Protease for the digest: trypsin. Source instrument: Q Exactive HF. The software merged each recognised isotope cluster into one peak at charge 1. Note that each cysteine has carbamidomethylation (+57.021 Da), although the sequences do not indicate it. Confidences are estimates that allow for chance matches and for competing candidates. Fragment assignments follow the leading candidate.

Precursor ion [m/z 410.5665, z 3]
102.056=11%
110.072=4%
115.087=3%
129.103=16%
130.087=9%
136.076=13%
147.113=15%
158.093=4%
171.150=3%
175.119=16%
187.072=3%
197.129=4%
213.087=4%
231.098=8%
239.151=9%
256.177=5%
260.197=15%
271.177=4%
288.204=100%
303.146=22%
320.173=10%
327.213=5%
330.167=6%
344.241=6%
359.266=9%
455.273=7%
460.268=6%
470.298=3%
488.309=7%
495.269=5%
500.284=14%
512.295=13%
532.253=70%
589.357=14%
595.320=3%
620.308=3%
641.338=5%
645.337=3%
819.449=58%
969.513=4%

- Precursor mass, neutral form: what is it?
  It comes to 1228.678 Da, via (m/z − 1.00728) × 3.

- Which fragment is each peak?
  y1 147.113; y2 260.197; y3 359.266; y4 488.309; y5 589.357; b2 256.177; b3 327.213; b4 455.273; b5 512.295; b6 641.338; y1-H2O 129.103; y1-NH3 130.087; y4-H2O 470.298; b2-NH3 239.151; b5-NH3 495.269; internal-TEV 330.167; imm. E 102.056

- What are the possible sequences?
  VRAQGETEVLK
Confidence in the match: firm

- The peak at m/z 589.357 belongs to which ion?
  The peak at m/z 589.357 is the ion y5, which here means the last 5 residues (TEVLK), charge 1+.